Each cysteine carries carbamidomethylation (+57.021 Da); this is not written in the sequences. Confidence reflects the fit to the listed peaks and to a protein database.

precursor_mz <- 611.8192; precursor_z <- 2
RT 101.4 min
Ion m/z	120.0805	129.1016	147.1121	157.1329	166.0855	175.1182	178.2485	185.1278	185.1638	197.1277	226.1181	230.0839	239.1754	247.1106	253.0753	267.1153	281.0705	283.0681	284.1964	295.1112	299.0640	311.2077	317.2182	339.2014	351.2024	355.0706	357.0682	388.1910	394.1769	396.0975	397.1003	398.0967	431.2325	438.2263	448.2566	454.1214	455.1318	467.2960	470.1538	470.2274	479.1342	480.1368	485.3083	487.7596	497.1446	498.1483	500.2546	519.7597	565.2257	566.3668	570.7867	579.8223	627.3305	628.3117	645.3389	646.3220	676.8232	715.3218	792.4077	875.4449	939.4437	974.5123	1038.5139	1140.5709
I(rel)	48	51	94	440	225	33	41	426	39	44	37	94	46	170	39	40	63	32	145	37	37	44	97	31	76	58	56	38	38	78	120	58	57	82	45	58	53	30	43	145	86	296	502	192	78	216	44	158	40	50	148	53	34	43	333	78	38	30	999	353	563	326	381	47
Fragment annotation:
ion	m/z
y1 +K	147.1121
y3 +GL	317.2182
y5 +PA	485.3083
y6 +C	645.3389
y7 +F	792.4077
y8 +M[Oxidation]	939.4437
y8^2	470.2274
y9 +V	1038.5139
y9^2	519.7597
b2 +AI	185.1278
b3 +V	284.1964
b4 +M[Oxidation]	431.2325
y1-H2O	129.1016
y6-NH3	628.3117
y7-NH3^2	388.1910
y8-CH4SO	875.4449
y8-CH4SO^2	438.2263
y9-CH4SO	974.5123
y9-CH4SO^2	487.7596
a2	157.1329
p-CH4SO^2	579.8223
internal-PAG	226.1181
internal-VM[Oxidation]	247.1106
internal-M[Oxidation]F-CO	267.1153
internal-M[Oxidation]F	295.1112
internal-PAGL	339.2014
internal-VM[Oxidation]F	394.1769
imm F	120.0805
Best hit: AIVM[Oxidation]FCPAGLK (prob. 0.99)
Mods: oxidation on M4; Calculated mass: 1221.6250 Da; Bond coverage: 7 of 10; Protein's organism: Caenorhabditis elegans; Residues whose order the peaks leave open: A1-I2, P7-A8, G9-L10

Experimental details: This one is from Caenorhabditis elegans. Sample details: material: whole body; genotype: wild type; treatment: Escherichia coli OP50 (control); time: 12 h post L4 (young adult); medium: peptone-free medium plates. The proteins had been digested by trypsin. MS/MS on Orbitrap Fusion Lumos, fragmentation by HCD.